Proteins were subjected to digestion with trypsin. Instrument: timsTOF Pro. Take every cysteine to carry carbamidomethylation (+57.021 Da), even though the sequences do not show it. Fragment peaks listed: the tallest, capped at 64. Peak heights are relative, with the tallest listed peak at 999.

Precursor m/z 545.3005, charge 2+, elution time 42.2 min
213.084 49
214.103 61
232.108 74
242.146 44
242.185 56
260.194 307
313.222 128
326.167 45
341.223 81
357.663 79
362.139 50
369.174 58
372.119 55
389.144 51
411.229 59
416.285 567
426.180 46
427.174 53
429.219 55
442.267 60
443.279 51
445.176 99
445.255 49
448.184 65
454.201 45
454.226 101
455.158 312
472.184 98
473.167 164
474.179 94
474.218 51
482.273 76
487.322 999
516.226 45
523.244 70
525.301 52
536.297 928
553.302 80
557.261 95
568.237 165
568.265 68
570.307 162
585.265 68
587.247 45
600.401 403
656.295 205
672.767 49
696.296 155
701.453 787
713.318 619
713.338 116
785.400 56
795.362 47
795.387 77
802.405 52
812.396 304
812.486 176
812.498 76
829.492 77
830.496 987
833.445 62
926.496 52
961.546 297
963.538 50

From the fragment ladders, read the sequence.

At charge 2+, a precursor m/z of 545.3005 gives a neutral mass of 1088.586 Da.

For the y series, read from the C-terminus and start from water plus a proton (19.018):
y2 260.194: +241.176 = perhaps K + L/I (order unknown)
y 416.285: +156.091 = perhaps R, or G + V (order unknown)
y 487.322: +71.037 = A
y 600.401: +113.079 = L/I
y 701.453: +101.052 = T
y 830.496: +129.043 = E
y 961.546: +131.050 = M
Interval from the last y ion to the full peptide (MH+): 128.05 = Q

These steps get as far as QMETLA[156.091][241.176], leaving the gaps open. L is written for L/I.

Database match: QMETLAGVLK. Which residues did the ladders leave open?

- GV: calculated 156.090, observed 156.091
- LK: calculated 241.179, observed 241.176
The whole peptide comes to 1088.590 Da, against 1088.586 measured.

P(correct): 99%
Marked peaks: y_2 (260.194); y_4 (416.285); y_5 (487.322); y_6 (600.401); y_7 (701.453); y_8 (830.496); y_9 (961.546); b_3 (389.144); y_2-18 (242.185); y_8-18 (812.486); b_3-17 (372.119); b_4-18 (472.184); b_4-17 (473.167); b_5-18 (585.265); b_6-18 (656.295); b_7-18 (713.338); b_8-18 (812.396); a_2 (232.108); parent-18^2 (536.297)